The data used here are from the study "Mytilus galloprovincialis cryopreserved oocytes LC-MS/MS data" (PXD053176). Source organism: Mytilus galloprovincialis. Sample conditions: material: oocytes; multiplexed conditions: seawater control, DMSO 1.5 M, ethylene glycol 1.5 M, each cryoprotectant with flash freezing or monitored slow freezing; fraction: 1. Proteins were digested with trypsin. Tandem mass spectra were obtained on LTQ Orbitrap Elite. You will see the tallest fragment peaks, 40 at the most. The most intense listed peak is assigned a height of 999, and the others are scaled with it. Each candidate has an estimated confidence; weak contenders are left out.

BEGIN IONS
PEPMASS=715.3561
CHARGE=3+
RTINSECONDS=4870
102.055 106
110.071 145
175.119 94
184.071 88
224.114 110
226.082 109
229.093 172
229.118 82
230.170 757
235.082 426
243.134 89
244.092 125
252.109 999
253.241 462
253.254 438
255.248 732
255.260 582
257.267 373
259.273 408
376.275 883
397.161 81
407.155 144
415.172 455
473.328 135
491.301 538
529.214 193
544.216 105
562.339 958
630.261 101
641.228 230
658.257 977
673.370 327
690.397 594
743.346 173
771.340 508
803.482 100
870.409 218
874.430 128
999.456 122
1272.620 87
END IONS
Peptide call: NHYNEIVENNNLQADK(+229.16)
Confidence: very strong
PTMs: a TMT 6/10/11-plex tag on K16
Chemical formula: C88[13C]4H143N26[15N]O32
Monoisotopic mass: 2143.0497 Da
Precursor mass error: -1.5 ppm
Explained intensity: 74%
From protein: HMG box domain-containing protein (MGAL_10B020397, A0A8B6ENN9)
Neutral mass: 2143.046 Da
Order not fixed by the main ion series: N1-H2
Peak labels: y1 376.275; y2 491.301; y3 562.339; y4 690.397; y5 803.482; b2 252.109; b3 415.172; b4 529.214; b5 658.257; b6 771.340; b7 870.409; b8 999.456; y4-NH3 673.370; b2-NH3 235.082; b3-H2O 397.161; b5-NH3 641.228; a2 224.114; a5 630.261; a6 743.346; int(NE-H2O) 226.082; int(NN) 229.093; int(VE) 229.118; int(EI) 243.134; int(NE) 244.092; int(YNE) 407.155; int(HYNE) 544.216; immonium E 102.055; immonium H 110.071; tag ion 230.170